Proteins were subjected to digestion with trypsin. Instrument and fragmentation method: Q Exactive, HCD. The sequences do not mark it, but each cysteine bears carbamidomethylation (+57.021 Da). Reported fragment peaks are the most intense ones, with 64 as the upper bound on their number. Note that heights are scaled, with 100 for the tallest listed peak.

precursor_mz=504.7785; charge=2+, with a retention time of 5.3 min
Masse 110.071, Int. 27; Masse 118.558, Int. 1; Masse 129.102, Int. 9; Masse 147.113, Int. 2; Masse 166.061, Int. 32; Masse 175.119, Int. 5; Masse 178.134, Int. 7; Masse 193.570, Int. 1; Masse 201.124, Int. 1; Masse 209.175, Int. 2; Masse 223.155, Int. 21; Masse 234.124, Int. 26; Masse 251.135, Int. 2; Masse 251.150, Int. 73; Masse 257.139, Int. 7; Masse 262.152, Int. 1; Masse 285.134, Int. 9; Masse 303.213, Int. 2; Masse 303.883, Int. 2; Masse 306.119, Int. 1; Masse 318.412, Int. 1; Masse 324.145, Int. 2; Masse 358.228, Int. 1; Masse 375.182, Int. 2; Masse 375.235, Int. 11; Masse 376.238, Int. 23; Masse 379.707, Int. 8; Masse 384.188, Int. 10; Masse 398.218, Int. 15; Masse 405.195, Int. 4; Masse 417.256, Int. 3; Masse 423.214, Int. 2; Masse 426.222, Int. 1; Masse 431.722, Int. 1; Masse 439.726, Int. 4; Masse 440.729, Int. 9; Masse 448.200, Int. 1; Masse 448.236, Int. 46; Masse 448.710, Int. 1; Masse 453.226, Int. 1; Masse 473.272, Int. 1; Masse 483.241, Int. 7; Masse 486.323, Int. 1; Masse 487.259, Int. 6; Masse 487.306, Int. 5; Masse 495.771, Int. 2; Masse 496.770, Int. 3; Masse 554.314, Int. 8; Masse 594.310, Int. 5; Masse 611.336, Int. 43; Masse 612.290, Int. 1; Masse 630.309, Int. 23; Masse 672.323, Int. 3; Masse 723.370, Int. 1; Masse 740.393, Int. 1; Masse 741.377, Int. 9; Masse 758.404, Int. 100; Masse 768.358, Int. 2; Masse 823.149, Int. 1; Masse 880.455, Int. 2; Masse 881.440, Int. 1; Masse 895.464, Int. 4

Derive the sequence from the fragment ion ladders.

The precursor ion at m/z 504.7785 carries charge 2+, so its neutral mass is 1007.542 Da.

The y series goes from the C-terminus, and its starting value is water plus a proton (19.018):
y1 147.113: +128.095 = K
y2 303.213: +156.100 = R
y3 417.256: +114.043 = N
y4 554.314: +137.058 = H
y5 611.336: +57.022 = G
y6 758.404: +147.068 = F
y7 895.464: +137.060 = H
Gap from the last y ion to MH+: 113.09 = L/I

The b series is read from the N-terminus and starts from a proton (1.007):
b2 251.150: +250.143 = a gap (could be H + L/I, in either order)
b3 398.218: +147.068 = F

Peptide: LHFGHNRK | calculated mass: 1007.541 Da. Caveat: nothing in these steps tells L from I.

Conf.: 0.99
Assigned peaks:
Imm-H	110.071
y1-18	129.102
y1	147.113
a2	223.155
b2	251.150
int HF-28	257.139
int HF	285.134
y2	303.213
y6^2	379.707
b3	398.218
y3	417.256
b7-17^2	423.214
b7^2	431.722
y7-17^2	439.726
y7^2	448.236
p-18^2	495.771
y4	554.314
y5-17	594.310
y5	611.336
y6-17	741.377
y6	758.404
y7	895.464